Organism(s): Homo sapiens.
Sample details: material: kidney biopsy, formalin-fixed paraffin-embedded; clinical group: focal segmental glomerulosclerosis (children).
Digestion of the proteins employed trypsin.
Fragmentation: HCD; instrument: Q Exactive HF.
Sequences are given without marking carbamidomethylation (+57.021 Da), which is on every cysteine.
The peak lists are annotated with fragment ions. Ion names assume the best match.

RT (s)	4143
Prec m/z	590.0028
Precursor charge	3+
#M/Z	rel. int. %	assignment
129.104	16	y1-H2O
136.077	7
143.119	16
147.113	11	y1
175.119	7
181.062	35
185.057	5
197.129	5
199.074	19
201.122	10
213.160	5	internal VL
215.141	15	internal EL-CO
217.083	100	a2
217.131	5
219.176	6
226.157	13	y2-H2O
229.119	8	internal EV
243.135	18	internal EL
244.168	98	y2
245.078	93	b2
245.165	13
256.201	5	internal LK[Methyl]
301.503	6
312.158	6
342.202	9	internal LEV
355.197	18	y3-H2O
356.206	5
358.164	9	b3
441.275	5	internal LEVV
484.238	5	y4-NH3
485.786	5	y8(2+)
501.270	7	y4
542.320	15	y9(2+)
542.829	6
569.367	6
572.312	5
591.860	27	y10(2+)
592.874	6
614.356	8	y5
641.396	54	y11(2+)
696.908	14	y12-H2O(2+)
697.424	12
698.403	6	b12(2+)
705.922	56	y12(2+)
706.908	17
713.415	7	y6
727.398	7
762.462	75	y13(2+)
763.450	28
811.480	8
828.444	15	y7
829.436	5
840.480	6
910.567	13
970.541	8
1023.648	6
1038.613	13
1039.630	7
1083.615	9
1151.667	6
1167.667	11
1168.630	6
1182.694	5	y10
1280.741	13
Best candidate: DELEVVLK[Methyl]DVLQEPK
Probability correct: 0.90
Calculated mass: 1766.9666 Da
Explained intensity: 68%
Bonds covered: 13 of 14
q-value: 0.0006
From protein: Neprilysin (MME, P08473)
Position in protein: 112-126
Species: Homo sapiens
Neutral mass: 1766.987 Da
Order not shown by the fragments: D1-E2